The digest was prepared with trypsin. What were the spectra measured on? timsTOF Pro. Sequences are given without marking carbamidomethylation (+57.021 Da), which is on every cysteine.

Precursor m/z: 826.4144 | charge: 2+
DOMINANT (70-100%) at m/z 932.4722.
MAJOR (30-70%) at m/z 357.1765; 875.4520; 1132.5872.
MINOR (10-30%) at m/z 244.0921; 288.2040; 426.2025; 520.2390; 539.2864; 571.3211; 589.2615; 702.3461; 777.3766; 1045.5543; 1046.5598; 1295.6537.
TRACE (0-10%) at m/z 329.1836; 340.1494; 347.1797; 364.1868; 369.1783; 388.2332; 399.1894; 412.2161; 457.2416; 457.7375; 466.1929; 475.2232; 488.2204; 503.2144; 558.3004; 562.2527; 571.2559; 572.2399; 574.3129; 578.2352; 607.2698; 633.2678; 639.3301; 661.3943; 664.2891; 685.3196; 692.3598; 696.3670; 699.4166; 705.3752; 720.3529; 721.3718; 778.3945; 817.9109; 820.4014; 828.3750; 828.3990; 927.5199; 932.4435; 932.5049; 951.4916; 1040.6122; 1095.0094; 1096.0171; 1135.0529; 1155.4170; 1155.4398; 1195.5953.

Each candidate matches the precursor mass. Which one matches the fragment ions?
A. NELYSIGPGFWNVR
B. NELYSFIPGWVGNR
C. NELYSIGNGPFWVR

A
How many b and y ions does each candidate match? 15 for A, 7 for B and 11 for C.

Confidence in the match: 0.99
Assigned peaks:
* 244.0921 = b2
* 329.1836 = a3
* 340.1494 = b3-NH3
* 357.1765 = b3
* 364.1868 = internal-LYS
* 388.2332 = y3
* 503.2144 = b4-NH3
* 520.2390 = b4
* 574.3129 = y4
* 589.2615 = b5-H2O
* 607.2698 = b5
* 639.3301 = y11-H2O++
* 692.3598 = a6
* 702.3461 = b6-H2O
* 720.3529 = b6
* 721.3718 = y5
* 777.3766 = b7
* 778.3945 = y6
* 875.4520 = y7
* 932.4722 = y8
* 1045.5543 = y9
* 1046.5598 = y9 M+1
* 1132.5872 = y10
* 1295.6537 = y11